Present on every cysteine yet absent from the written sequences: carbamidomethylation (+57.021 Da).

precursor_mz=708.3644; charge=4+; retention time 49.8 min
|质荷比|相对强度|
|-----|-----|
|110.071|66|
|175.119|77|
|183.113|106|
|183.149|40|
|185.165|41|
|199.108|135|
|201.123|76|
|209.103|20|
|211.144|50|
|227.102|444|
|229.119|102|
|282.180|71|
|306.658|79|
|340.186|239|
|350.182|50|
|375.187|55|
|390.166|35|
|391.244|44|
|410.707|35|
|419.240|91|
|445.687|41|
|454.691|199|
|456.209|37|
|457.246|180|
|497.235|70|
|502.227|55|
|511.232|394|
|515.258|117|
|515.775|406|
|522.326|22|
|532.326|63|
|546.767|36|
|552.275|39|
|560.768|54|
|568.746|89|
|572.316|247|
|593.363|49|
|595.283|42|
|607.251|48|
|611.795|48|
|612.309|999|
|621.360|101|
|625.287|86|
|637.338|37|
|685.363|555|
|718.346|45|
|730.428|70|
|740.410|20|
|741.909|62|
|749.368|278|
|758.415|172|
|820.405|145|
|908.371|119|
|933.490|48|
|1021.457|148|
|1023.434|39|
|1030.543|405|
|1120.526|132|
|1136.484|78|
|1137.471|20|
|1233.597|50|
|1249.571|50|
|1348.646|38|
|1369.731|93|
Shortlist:
  LDPEENHTAELVIPELPLAHPPNER: 0.99
Formula: C125H196N34O41
Mass error: -0.4 ppm
Share of listed intensity explained: 72%
Backbone bonds with an ion: 13 of 24
From protein: Programmed cell death 1 ligand 1 (CD274, Q9NZQ7)
Explained peaks:
- 612.309: y5
- 685.363: y12^2
- 227.102: PE internal
- 515.775: y9^2
- 1030.543: y9
- 749.368: y6
- 572.316: y10^2
- 340.186: IPE internal
- 457.246: y12^3
- 820.405: y7
- 199.108: PE-28 internal
- 515.258: y4
- 229.119: b2
- 621.360: PELPLA internal
- 1369.731: y12
- 419.240: PLAH internal
- 568.746: b10^2
- 625.287: b11^2
- 306.658: y5^2
- 1136.484: b10
- 175.119: y1
- 201.123: a2
- 282.180: PLA internal
- 110.071: imm H
- 741.909: y13^2
- 375.187: y6^2
- 211.144: IP internal
- 1249.571: b11
- 607.251: PEENH internal
- 933.490: y8
- 595.283: y5-17
- 183.149: IP-28 internal
- 1348.646: b12
- 410.707: y7^2
- 209.103: AH internal

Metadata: Sample origin: Homo sapiens. Peptides were generated by digestion with trypsin. These are HCD spectra.